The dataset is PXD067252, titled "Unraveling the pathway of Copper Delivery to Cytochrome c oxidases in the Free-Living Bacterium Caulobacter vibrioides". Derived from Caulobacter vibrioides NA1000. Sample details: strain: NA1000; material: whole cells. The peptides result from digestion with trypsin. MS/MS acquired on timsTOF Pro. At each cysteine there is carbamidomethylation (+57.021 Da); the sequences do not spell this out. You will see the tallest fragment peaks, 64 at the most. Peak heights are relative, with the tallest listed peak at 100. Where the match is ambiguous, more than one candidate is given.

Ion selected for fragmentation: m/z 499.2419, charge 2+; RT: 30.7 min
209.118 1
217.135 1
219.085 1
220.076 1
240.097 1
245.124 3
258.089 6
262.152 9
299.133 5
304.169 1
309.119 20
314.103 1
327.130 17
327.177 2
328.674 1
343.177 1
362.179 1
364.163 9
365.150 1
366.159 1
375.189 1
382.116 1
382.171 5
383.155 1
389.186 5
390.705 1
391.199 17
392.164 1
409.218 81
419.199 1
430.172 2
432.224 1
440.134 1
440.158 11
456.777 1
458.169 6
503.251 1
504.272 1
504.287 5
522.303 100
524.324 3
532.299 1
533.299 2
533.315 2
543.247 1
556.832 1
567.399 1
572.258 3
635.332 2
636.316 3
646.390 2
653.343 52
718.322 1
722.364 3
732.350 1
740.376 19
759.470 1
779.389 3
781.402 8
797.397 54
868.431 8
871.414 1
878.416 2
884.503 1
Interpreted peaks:
  240.097 b3-H2O
  245.124 y2-NH3
  262.152 y2
  327.130 b4-H2O
  327.177 y5++
  362.179 y6-NH3++
  389.186 internal-GSML
  409.218 y3
  458.169 b5-H2O
  522.303 y4
  635.332 y5-H2O
  636.316 y5-NH3
  653.343 y5
  718.322 b7-H2O
  722.364 y6-H2O
  740.376 y6
  779.389 y7-H2O
  797.397 y7
  868.431 y8
Matches:
* EAGSMLFSR | 99%
Modifications: none | Calculated mass: 996.4699 Da | Precursor error: -0.6 ppm | Share of listed intensity explained: 73% | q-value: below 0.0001 | Protein: Aminotransferase (CCNA_01446, A0A0H3C7C8) | Residues: 335-343 | Species: Caulobacter vibrioides | Order not shown by the fragments: S8-R9